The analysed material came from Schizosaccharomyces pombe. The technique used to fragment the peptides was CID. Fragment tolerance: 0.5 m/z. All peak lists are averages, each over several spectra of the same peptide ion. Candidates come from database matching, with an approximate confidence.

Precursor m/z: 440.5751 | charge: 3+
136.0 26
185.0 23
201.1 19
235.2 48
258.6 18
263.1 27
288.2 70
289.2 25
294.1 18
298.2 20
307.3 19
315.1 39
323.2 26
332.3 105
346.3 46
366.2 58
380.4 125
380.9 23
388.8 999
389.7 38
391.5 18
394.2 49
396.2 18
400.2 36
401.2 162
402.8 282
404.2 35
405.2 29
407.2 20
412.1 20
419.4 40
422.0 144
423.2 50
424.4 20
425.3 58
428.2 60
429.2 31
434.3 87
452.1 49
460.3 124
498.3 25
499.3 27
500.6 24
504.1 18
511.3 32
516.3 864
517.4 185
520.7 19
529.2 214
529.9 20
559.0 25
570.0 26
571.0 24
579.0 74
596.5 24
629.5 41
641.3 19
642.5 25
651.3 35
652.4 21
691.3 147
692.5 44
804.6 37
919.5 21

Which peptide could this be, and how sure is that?
YVHQYIDLLR
Match probability: 0.99

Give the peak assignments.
[(235.2, "a2+"), (263.1, "b2+"), (288.2, "y2+"), (346.3, "b5++"), (380.4, "y9-H2O+++"), (400.2, "b3+"), (401.2, "y3+"), (402.8, "b6++"), (460.3, "b7++"), (498.3, "y4-H2O+"), (499.3, "y4-NH3+"), (516.3, "y4+"), (517.4, "y4+ isotope"), (529.2, "y8++"), (579.0, "y9++"), (629.5, "y5+"), (691.3, "b5+"), (919.5, "b7+")]